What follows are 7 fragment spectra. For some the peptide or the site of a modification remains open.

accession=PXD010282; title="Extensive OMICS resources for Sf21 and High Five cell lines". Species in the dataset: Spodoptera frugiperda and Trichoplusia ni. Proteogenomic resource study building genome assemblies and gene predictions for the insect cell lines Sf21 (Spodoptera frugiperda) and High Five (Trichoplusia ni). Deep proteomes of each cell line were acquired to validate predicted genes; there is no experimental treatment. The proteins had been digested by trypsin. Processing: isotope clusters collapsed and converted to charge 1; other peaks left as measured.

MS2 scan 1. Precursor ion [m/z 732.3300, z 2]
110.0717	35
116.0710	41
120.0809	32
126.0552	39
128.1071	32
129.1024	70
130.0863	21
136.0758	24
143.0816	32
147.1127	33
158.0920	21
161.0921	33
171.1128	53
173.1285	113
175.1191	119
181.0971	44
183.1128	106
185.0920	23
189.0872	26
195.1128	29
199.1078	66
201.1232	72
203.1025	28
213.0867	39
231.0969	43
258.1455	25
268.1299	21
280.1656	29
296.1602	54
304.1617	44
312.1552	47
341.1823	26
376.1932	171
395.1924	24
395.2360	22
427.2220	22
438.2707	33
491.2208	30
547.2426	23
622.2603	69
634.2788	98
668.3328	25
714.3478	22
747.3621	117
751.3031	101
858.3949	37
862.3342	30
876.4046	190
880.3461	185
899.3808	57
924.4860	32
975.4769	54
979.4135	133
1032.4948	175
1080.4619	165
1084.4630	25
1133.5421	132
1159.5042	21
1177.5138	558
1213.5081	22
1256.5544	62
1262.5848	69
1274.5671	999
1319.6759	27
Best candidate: STPPTVEEMDSNR as its M+1 isotope (confident, 99%)
Mods: none
Intensity explained: 64%
Neutral mass: 1462.645 Da (M+1 peak)
Order taken from the database: S1-T2, S11-N12
What each peak is:
110.0717	35	unassigned
116.0710	41	unassigned
120.0809	32	unassigned
126.0552	39	unassigned
128.1071	32	unassigned
129.1024	70	unassigned
130.0863	21	unassigned
136.0758	24	unassigned
143.0816	32	unassigned
147.1127	33	unassigned
158.0920	21	y1-17
161.0921	33	a2
171.1128	53	TP-28 internal
173.1285	113	TV-28 internal
175.1191	119	y1
181.0971	44	TP-18 internal
183.1128	106	TV-18 internal
185.0920	23	unassigned
189.0872	26	b2
195.1128	29	PP internal
199.1078	66	TP internal
201.1232	72	TV internal
203.1025	28	unassigned
213.0867	39	unassigned
231.0969	43	unassigned
258.1455	25	a3
268.1299	21	b3-18
280.1656	29	unassigned
296.1602	54	TPP internal
304.1617	44	unassigned
312.1552	47	unassigned
341.1823	26	unassigned
376.1932	171	y3
395.1924	24	unassigned
395.2360	22	unassigned
427.2220	22	unassigned
438.2707	33	unassigned
491.2208	30	y4
547.2426	23	unassigned
622.2603	69	y5
634.2788	98	unassigned
668.3328	25	unassigned
714.3478	22	unassigned
747.3621	117	unassigned
751.3031	101	y6
858.3949	37	unassigned
862.3342	30	y7-18
876.4046	190	unassigned
880.3461	185	y7
899.3808	57	unassigned
924.4860	32	unassigned
975.4769	54	unassigned
979.4135	133	y8
1032.4948	175	unassigned
1080.4619	165	y9
1084.4630	25	unassigned
1133.5421	132	unassigned
1159.5042	21	y10-18
1177.5138	558	y10
1213.5081	22	unassigned
1256.5544	62	y11-18
1262.5848	69	unassigned
1274.5671	999	y11
1319.6759	27	unassigned

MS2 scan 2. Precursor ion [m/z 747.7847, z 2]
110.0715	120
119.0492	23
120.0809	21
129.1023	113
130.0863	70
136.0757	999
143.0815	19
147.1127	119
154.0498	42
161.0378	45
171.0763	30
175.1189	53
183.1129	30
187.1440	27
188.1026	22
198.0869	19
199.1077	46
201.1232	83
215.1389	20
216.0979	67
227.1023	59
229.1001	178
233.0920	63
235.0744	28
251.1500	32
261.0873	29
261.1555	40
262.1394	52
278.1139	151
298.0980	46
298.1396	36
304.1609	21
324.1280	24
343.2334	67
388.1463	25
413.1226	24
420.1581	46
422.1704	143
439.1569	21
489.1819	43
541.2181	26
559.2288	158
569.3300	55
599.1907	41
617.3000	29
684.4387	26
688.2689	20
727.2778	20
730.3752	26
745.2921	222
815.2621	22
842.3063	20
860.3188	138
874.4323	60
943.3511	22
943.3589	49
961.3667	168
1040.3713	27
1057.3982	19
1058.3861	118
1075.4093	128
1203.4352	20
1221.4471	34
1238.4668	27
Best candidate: C[Pyro-carbamidomethyl]IYNTDGEHC[Carbamidomethyl]DK (likely, 75%)
Neutral mass: 1493.555 Da
What each peak is:
110.0715	120	H immonium
119.0492	23	unassigned
120.0809	21	unassigned
129.1023	113	y1-18
130.0863	70	y1-17
136.0757	999	Y immonium
143.0815	19	unassigned
147.1127	119	y1
154.0498	42	unassigned
161.0378	45	unassigned
171.0763	30	unassigned
175.1189	53	unassigned
183.1129	30	unassigned
187.1440	27	unassigned
188.1026	22	NT-28 internal
198.0869	19	NT-18 internal
199.1077	46	unassigned
201.1232	83	unassigned
215.1389	20	unassigned
216.0979	67	NT internal
227.1023	59	unassigned
229.1001	178	a2
233.0920	63	unassigned
235.0744	28	unassigned
251.1500	32	unassigned
261.0873	29	unassigned
261.1555	40	unassigned
262.1394	52	y2
278.1139	151	YN internal
298.0980	46	HC[Carbamidomethyl] internal
298.1396	36	unassigned
304.1609	21	unassigned
324.1280	24	GEH internal
343.2334	67	unassigned
388.1463	25	NTDG internal
413.1226	24	HC[Carbamidomethyl]D internal
420.1581	46	b3
422.1704	143	y3
439.1569	21	DGEH internal
489.1819	43	unassigned
541.2181	26	y4-18
559.2288	158	y4
569.3300	55	unassigned
599.1907	41	unassigned
617.3000	29	unassigned
684.4387	26	unassigned
688.2689	20	y5
727.2778	20	y6-18
730.3752	26	unassigned
745.2921	222	y6
815.2621	22	unassigned
842.3063	20	y7-18
860.3188	138	y7
874.4323	60	unassigned
943.3511	22	unassigned
943.3589	49	y8-18
961.3667	168	y8
1040.3713	27	unassigned
1057.3982	19	y9-18
1058.3861	118	y9-17
1075.4093	128	y9
1203.4352	20	unassigned
1221.4471	34	y10-17
1238.4668	27	y10

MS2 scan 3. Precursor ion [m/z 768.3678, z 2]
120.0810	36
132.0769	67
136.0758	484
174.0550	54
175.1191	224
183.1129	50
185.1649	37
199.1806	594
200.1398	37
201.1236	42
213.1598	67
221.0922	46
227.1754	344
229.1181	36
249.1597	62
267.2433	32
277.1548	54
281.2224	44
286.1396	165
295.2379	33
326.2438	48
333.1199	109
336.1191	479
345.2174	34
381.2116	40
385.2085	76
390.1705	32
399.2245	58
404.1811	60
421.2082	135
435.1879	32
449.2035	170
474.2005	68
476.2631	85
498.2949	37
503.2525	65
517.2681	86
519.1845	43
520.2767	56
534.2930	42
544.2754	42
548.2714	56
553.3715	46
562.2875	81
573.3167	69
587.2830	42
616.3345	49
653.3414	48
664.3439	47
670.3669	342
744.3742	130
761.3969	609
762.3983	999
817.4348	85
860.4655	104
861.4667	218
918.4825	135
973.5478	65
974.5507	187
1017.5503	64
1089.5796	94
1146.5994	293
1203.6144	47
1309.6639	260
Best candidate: NW[Dioxidation]GEVTFPPPFGR (probable, 90%)
Mods: dioxidation on W2
Intensity explained: 19%
Neutral mass: 1534.721 Da
Order taken from the database: N1-W2, P10-G12
What each peak is:
120.0810	36	F immonium
132.0769	67	unassigned
136.0758	484	unassigned
174.0550	54	unassigned
175.1191	224	y1
183.1129	50	unassigned
185.1649	37	unassigned
199.1806	594	unassigned
200.1398	37	unassigned
201.1236	42	unassigned
213.1598	67	unassigned
221.0922	46	unassigned
227.1754	344	unassigned
229.1181	36	unassigned
249.1597	62	unassigned
267.2433	32	unassigned
277.1548	54	unassigned
281.2224	44	unassigned
286.1396	165	unassigned
295.2379	33	unassigned
326.2438	48	unassigned
333.1199	109	b2
336.1191	479	unassigned
345.2174	34	unassigned
381.2116	40	unassigned
385.2085	76	unassigned
390.1705	32	unassigned
399.2245	58	unassigned
404.1811	60	unassigned
421.2082	135	unassigned
435.1879	32	unassigned
449.2035	170	unassigned
474.2005	68	unassigned
476.2631	85	y4
498.2949	37	unassigned
503.2525	65	unassigned
517.2681	86	unassigned
519.1845	43	b4
520.2767	56	unassigned
534.2930	42	unassigned
544.2754	42	unassigned
548.2714	56	unassigned
553.3715	46	unassigned
562.2875	81	unassigned
573.3167	69	y5
587.2830	42	unassigned
616.3345	49	unassigned
653.3414	48	y6-17
664.3439	47	unassigned
670.3669	342	y6
744.3742	130	unassigned
761.3969	609	unassigned
762.3983	999	unassigned
817.4348	85	y7
860.4655	104	unassigned
861.4667	218	unassigned
918.4825	135	y8
973.5478	65	unassigned
974.5507	187	unassigned
1017.5503	64	y9
1089.5796	94	unassigned
1146.5994	293	y10
1203.6144	47	y11
1309.6639	260	unassigned

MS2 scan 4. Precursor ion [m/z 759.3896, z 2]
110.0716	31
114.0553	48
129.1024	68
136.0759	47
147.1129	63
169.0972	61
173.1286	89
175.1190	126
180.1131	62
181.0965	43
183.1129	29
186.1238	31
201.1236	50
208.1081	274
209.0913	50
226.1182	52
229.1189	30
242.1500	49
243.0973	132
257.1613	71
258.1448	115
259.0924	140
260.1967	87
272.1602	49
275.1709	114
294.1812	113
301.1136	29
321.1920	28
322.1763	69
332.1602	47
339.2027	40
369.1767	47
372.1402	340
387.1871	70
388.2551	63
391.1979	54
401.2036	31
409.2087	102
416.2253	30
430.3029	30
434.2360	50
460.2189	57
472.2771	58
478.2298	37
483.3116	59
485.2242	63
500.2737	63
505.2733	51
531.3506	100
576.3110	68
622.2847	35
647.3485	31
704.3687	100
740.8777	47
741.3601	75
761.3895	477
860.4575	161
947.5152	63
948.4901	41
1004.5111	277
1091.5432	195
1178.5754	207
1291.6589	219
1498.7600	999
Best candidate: QPLSSGSVGGAAASTAR as its M+1 isotope (confident, 99%)
Mods: none
Intensity explained: 40%
Neutral mass: 1516.765 Da (M+1 peak)
Order taken from the database: Q1-P2, G6-S7, S14-A16
What each peak is:
110.0716	31	unassigned
114.0553	48	unassigned
129.1024	68	unassigned
136.0759	47	unassigned
147.1129	63	unassigned
169.0972	61	unassigned
173.1286	89	unassigned
175.1190	126	y1
180.1131	62	unassigned
181.0965	43	unassigned
183.1129	29	unassigned
186.1238	31	unassigned
201.1236	50	unassigned
208.1081	274	b2-18
209.0913	50	b2-17
226.1182	52	b2
229.1189	30	unassigned
242.1500	49	unassigned
243.0973	132	unassigned
257.1613	71	unassigned
258.1448	115	unassigned
259.0924	140	unassigned
260.1967	87	unassigned
272.1602	49	unassigned
275.1709	114	unassigned
294.1812	113	unassigned
301.1136	29	unassigned
321.1920	28	b3-18
322.1763	69	b3-17
332.1602	47	unassigned
339.2027	40	b3
369.1767	47	unassigned
372.1402	340	unassigned
387.1871	70	unassigned
388.2551	63	unassigned
391.1979	54	unassigned
401.2036	31	unassigned
409.2087	102	b4-17
416.2253	30	y4-18
430.3029	30	unassigned
434.2360	50	y4
460.2189	57	unassigned
472.2771	58	unassigned
478.2298	37	unassigned
483.3116	59	unassigned
485.2242	63	unassigned
500.2737	63	unassigned
505.2733	51	y5
531.3506	100	unassigned
576.3110	68	y6
622.2847	35	unassigned
647.3485	31	y7
704.3687	100	y8
740.8777	47	unassigned
741.3601	75	unassigned
761.3895	477	y9
860.4575	161	y10
947.5152	63	unassigned
948.4901	41	unassigned
1004.5111	277	y12
1091.5432	195	y13
1178.5754	207	y14
1291.6589	219	y15
1498.7600	999	unassigned

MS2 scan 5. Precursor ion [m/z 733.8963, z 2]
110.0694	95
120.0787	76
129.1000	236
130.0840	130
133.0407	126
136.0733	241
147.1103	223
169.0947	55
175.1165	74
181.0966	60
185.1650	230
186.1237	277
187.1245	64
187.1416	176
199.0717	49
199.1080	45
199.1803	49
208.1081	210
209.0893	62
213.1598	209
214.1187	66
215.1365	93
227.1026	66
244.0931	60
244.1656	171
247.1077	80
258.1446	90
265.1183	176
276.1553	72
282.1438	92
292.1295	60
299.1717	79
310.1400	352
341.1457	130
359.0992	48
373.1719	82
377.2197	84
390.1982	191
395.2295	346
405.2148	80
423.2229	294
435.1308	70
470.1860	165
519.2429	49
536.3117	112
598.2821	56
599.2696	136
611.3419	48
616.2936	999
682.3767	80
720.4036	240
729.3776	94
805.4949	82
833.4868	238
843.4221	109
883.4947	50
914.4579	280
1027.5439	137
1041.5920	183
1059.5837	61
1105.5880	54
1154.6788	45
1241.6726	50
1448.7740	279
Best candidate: QPTLLANIPENEK (confident, 99%)
Mods: none
Intensity explained: 54%
Neutral mass: 1465.778 Da
Order taken from the database: Q1-P2, T3-L4
What each peak is:
110.0694	95	unassigned
120.0787	76	unassigned
129.1000	236	unassigned
130.0840	130	y1-17
133.0407	126	unassigned
136.0733	241	unassigned
147.1103	223	y1
169.0947	55	unassigned
175.1165	74	unassigned
181.0966	60	PT-18 internal
185.1650	230	unassigned
186.1237	277	unassigned
187.1245	64	unassigned
187.1416	176	unassigned
199.0717	49	unassigned
199.1080	45	PT internal
199.1803	49	unassigned
208.1081	210	b2-18
209.0893	62	b2-17
213.1598	209	unassigned
214.1187	66	unassigned
215.1365	93	unassigned
227.1026	66	PE internal
244.0931	60	EN internal
244.1656	171	unassigned
247.1077	80	unassigned
258.1446	90	y2-18
265.1183	176	unassigned
276.1553	72	y2
282.1438	92	unassigned
292.1295	60	unassigned
299.1717	79	a3
310.1400	352	b3-17
341.1457	130	PEN internal
359.0992	48	unassigned
373.1719	82	y3-17
377.2197	84	unassigned
390.1982	191	y3
395.2295	346	unassigned
405.2148	80	unassigned
423.2229	294	b4-17
435.1308	70	unassigned
470.1860	165	PENE internal
519.2429	49	y4
536.3117	112	b5-17
598.2821	56	y5-18
599.2696	136	y5-17
611.3419	48	unassigned
616.2936	999	y5
682.3767	80	unassigned
720.4036	240	b7-18
729.3776	94	y6
805.4949	82	unassigned
833.4868	238	b8-18
843.4221	109	y7
883.4947	50	unassigned
914.4579	280	y8
1027.5439	137	y9
1041.5920	183	unassigned
1059.5837	61	b10-18
1105.5880	54	unassigned
1154.6788	45	unassigned
1241.6726	50	y11
1448.7740	279	unassigned

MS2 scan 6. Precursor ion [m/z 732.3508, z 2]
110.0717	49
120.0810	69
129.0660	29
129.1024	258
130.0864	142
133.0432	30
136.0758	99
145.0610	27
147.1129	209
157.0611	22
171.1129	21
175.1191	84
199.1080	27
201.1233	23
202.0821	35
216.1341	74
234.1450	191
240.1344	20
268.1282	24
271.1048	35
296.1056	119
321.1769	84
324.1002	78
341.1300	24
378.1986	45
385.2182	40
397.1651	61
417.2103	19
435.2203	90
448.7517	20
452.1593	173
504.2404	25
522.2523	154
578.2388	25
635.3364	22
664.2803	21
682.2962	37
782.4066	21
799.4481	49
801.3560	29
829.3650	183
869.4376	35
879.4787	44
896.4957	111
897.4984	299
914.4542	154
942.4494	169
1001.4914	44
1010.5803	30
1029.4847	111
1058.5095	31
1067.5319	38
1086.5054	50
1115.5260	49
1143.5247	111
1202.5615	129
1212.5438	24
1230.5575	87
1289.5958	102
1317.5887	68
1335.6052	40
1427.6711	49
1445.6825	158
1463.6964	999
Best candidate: C[Pyro-carbamidomethyl]PRPTSFISGGSSK (likely, 70%)
Neutral mass: 1462.687 Da
What each peak is:
110.0717	49	unassigned
120.0810	69	F immonium
129.0660	29	unassigned
129.1024	258	y1-18
130.0864	142	y1-17
133.0432	30	unassigned
136.0758	99	unassigned
145.0610	27	unassigned
147.1129	209	y1
157.0611	22	unassigned
171.1129	21	unassigned
175.1191	84	unassigned
199.1080	27	unassigned
201.1233	23	unassigned
202.0821	35	SGG internal
216.1341	74	y2-18
234.1450	191	y2
240.1344	20	unassigned
268.1282	24	unassigned
271.1048	35	unassigned
296.1056	119	unassigned
321.1769	84	y3
324.1002	78	unassigned
341.1300	24	unassigned
378.1986	45	y4
385.2182	40	unassigned
397.1651	61	b3
417.2103	19	y5-18
435.2203	90	y5
448.7517	20	unassigned
452.1593	173	unassigned
504.2404	25	y6-18
522.2523	154	y6
578.2388	25	b5-17
635.3364	22	y7
664.2803	21	unassigned
682.2962	37	b6
782.4066	21	y8
799.4481	49	unassigned
801.3560	29	unassigned
829.3650	183	b7
869.4376	35	y9
879.4787	44	unassigned
896.4957	111	unassigned
897.4984	299	unassigned
914.4542	154	a8
942.4494	169	b8
1001.4914	44	a9
1010.5803	30	unassigned
1029.4847	111	b9
1058.5095	31	a10
1067.5319	38	y11
1086.5054	50	b10
1115.5260	49	a11
1143.5247	111	b11
1202.5615	129	a12
1212.5438	24	b12-18
1230.5575	87	b12
1289.5958	102	a13
1317.5887	68	b13
1335.6052	40	unassigned
1427.6711	49	unassigned
1445.6825	158	unassigned
1463.6964	999	precursor

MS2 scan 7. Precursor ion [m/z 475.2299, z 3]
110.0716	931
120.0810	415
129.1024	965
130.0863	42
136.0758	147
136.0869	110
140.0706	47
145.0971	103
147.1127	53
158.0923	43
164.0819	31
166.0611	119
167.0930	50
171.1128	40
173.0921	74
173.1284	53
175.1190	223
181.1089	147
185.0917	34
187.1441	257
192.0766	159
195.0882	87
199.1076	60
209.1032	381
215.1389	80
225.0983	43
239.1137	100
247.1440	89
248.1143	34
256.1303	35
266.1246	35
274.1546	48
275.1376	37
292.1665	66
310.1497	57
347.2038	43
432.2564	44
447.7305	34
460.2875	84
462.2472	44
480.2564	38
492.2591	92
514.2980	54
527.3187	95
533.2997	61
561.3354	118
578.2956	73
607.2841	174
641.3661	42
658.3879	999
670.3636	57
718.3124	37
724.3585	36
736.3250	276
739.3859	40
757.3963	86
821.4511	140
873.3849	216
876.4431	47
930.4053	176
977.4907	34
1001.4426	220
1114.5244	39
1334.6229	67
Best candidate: AHTLAGHEDW[Dioxidation]VR (probable, 90%)
Mods: dioxidation on W10
Intensity explained: 36%
Protein match: Elongator complex protein 2 (SFRICE_017755, A0A2H1WPH4)
Position in protein: 194-205
Neutral mass: 1422.668 Da
Order taken from the database: A1-H2, W10-V11
What each peak is:
110.0716	931	H immonium
120.0810	415	unassigned
129.1024	965	unassigned
130.0863	42	unassigned
136.0758	147	unassigned
136.0869	110	unassigned
140.0706	47	unassigned
145.0971	103	unassigned
147.1127	53	unassigned
158.0923	43	y1-17
164.0819	31	unassigned
166.0611	119	unassigned
167.0930	50	unassigned
171.1128	40	unassigned
173.0921	74	unassigned
173.1284	53	unassigned
175.1190	223	y1
181.1089	147	a2
185.0917	34	unassigned
187.1441	257	unassigned
192.0766	159	unassigned
195.0882	87	unassigned
199.1076	60	unassigned
209.1032	381	b2
215.1389	80	unassigned
225.0983	43	unassigned
239.1137	100	unassigned
247.1440	89	unassigned
248.1143	34	unassigned
256.1303	35	unassigned
266.1246	35	AGH internal
274.1546	48	unassigned
275.1376	37	unassigned
292.1665	66	unassigned
310.1497	57	b3
347.2038	43	unassigned
432.2564	44	unassigned
447.7305	34	unassigned
460.2875	84	unassigned
462.2472	44	unassigned
480.2564	38	unassigned
492.2591	92	y3
514.2980	54	unassigned
527.3187	95	unassigned
533.2997	61	unassigned
561.3354	118	unassigned
578.2956	73	unassigned
607.2841	174	y4
641.3661	42	unassigned
658.3879	999	unassigned
670.3636	57	unassigned
718.3124	37	y5-18
724.3585	36	unassigned
736.3250	276	y5
739.3859	40	unassigned
757.3963	86	unassigned
821.4511	140	unassigned
873.3849	216	y6
876.4431	47	unassigned
930.4053	176	y7
977.4907	34	unassigned
1001.4426	220	y8
1114.5244	39	y9
1334.6229	67	y11-18